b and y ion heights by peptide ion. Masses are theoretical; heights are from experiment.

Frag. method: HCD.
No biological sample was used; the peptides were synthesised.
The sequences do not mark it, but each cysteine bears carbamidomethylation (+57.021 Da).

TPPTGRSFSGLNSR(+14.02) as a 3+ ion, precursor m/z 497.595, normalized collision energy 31
* 881.448=10 <y8>
* 695.365=50 <y13^2>
* 647.347=390 <y6>
* 646.839=1000 <y12^2>
* 598.313=110 <y11^2>
* 547.789=20 <y10^2>
* 199.108=40 <b2>

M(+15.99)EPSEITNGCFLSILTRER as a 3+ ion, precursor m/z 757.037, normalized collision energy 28
* 1061.533=30 <y18^2>
* 997.012=1000 <y17^2>
* 948.486=120 <y16^2>
* 904.970=80 <y15^2>
* 840.448=130 <y14^2>
* 783.906=170 <y13^2>
* 733.383=40 <y12^2>
* 703.297=10 <b6>
* 676.361=30 <y11^2>
* 590.213=10 <b5>
* 277.085=190 <b2>
* 175.119=10 <y1>

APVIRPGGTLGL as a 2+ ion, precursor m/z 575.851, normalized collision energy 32
* 1079.657=170 <y11>
* 1019.600=420 <b11>
* 982.604=970 <y10>
* 962.578=620 <b10>
* 883.536=1000 <y9>
* 849.494=730 <b9>
* 770.452=470 <y8>
* 748.446=50 <b8>
* 614.351=310 <y7>
* 540.332=240 <y11^2>
* 537.351=450 <b5>
* 510.303=140 <b11^2>
* 481.793=110 <b10^2>
* 425.251=130 <b9^2>
* 381.250=80 <b4>
* 302.207=80 <y3>
* 268.166=270 <b3>
* 189.123=800 <y2>
* 169.097=550 <b2>
* 132.102=430 <y1>

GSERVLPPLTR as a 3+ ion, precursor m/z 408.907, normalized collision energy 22
* 642.357=540 <b6>
* 583.356=660 <y5>
* 540.830=50 <y9^2>
* 529.273=200 <b5>
* 486.303=790 <y4>
* 430.204=50 <b4>
* 418.735=50 <b8^2>
* 389.251=80 <y3>
* 370.208=410 <b7^2>
* 321.682=210 <b6^2>
* 292.182=1000 <y5^2>
* 276.167=30 <y2>
* 265.140=40 <b5^2>
* 243.655=40 <y4^2>
* 175.119=10 <y1>
* 145.061=10 <b2>

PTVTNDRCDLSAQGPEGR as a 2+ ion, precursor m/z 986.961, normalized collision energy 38
* 1515.686=45 <b14>
* 1458.664=45 <b13>
* 1330.606=45 <b12>
* 1189.527=227 <y11>
* 1172.536=91 <b10>
* 1059.452=727 <b9>
* 1029.496=136 <y10>
* 914.469=955 <y9>
* 801.385=364 <y8>
* 784.395=136 <b7>
* 714.353=182 <y7>
* 673.318=1000 <y12^2>
* 643.316=136 <y6>
* 515.257=364 <y5>
* 458.236=227 <y4>
* 298.176=45 <b3>
* 232.140=591 <y2>
* 199.108=409 <b2>
* 175.119=227 <y1>

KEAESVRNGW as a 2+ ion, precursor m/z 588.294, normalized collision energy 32
* 1047.485=850 <y9>
* 971.490=20 <b9>
* 918.443=1000 <y8>
* 847.406=240 <y7>
* 800.426=20 <b7>
* 718.363=310 <y6>
* 644.325=20 <b6>
* 631.331=80 <y5>
* 532.263=80 <y4>
* 486.249=30 <b9^2>
* 458.225=30 <b4>
* 457.738=20 <b8^2>
* 329.182=50 <b3>
* 262.119=20 <y2>
* 258.145=70 <b2>
* 205.097=20 <y1>

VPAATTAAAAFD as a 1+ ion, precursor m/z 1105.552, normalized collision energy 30
* 1006.484=80 <y11>
* 972.515=70 <b11>
* 825.446=620 <b10>
* 754.409=990 <b9>
* 683.372=1000 <b8>
* 612.335=820 <b7>
* 541.298=320 <b6>
* 440.250=430 <b5>
* 339.203=470 <b4>
* 281.113=130 <y2>
* 268.166=180 <b3>
* 197.128=180 <b2>

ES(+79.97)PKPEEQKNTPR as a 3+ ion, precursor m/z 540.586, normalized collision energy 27
* 662.354=400 <y11^2>
* 615.357=270 <y5>
* 613.828=70 <y10^2>
* 549.781=1000 <y9^2>
* 487.262=800 <y4>
* 436.733=290 <y7^2>
* 373.219=150 <y3>
* 372.212=410 <y6^2>
* 308.182=150 <y5^2>
* 297.048=120 <b2>
* 272.172=80 <y2>

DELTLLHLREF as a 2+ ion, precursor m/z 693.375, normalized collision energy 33
* 1141.673=30 <y9>
* 1028.589=220 <y8>
* 927.541=200 <y7>
* 822.436=20 <b7>
* 814.457=360 <y6>
* 701.373=510 <y5>
* 685.377=20 <b6>
* 635.861=30 <y10^2>
* 610.835=30 <b10^2>
* 572.293=50 <b5>
* 571.340=120 <y9^2>
* 564.314=230 <y4>
* 546.314=50 <b9^2>
* 514.798=160 <y8^2>
* 464.274=80 <y7^2>
* 459.209=250 <b4>
* 451.230=170 <y3>
* 407.732=100 <y6^2>
* 358.161=260 <b3>
* 351.190=140 <y5^2>
* 245.077=1000 <b2>
* 166.086=40 <y1>

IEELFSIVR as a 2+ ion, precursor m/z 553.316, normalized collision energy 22
* 992.541=190 <y8>
* 863.499=980 <y7>
* 734.456=300 <y6>
* 719.361=10 <b6>
* 632.329=60 <b5>
* 621.372=590 <y5>
* 496.774=50 <y8^2>
* 485.261=180 <b4>
* 474.303=350 <y4>
* 432.253=30 <y7^2>
* 387.271=70 <y3>
* 372.177=430 <b3>
* 311.190=10 <y5^2>
* 274.187=80 <y2>
* 243.134=1000 <b2>
* 175.119=60 <y1>